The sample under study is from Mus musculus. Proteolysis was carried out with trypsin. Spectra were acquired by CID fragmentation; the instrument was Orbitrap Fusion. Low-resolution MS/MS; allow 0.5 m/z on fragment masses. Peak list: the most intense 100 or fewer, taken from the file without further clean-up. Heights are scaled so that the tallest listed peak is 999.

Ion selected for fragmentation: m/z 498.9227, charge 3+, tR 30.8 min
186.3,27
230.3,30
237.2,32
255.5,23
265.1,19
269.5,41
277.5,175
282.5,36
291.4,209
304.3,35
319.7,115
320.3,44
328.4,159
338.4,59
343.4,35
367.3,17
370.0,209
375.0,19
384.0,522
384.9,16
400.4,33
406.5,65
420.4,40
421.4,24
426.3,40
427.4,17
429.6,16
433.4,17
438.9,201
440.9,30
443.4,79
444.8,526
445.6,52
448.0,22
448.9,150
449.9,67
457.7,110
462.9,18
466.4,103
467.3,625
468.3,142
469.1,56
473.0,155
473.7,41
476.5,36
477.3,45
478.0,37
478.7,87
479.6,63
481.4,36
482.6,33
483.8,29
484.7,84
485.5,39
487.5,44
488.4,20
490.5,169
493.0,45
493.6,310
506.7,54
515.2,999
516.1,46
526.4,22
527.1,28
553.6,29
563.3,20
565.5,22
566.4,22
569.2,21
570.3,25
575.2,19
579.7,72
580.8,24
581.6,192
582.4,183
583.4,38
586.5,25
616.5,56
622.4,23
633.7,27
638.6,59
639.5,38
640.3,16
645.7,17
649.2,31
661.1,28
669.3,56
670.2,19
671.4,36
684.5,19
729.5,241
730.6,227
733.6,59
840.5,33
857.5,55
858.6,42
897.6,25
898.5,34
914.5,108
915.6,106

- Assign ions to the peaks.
  338.4 = y2, 467.3 = y3, 582.4 = y4, 729.5 = y5, 857.5 = y6, 914.5 = y7, 343.4 = b1, 581.6 = b3, 291.4 = b3(2+), 638.6 = b4, 319.7 = b4(2+), 384.0 = b5(2+), 515.2 = b7(2+), 438.9 = b9(3+), 457.7 = b6(2+) or y7(2+), 468.3 = y3 13C, 583.4 = y4 13C

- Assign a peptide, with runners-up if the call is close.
  [TMT6plex]-ITHGQFDERY (firm, 99%)

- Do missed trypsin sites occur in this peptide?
  Missed cleavages: 1; C-terminal to R9.

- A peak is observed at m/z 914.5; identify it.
  Peak at m/z 914.5, assigned y7: the last 7 residues (GQFDERY), charge 1+.

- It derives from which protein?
  Creatine kinase S-type, mitochondrial (Ckmt2, Q6P8J7), residues 150 to 159.

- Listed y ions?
  y2, y3, y4, y5, y6 and y7.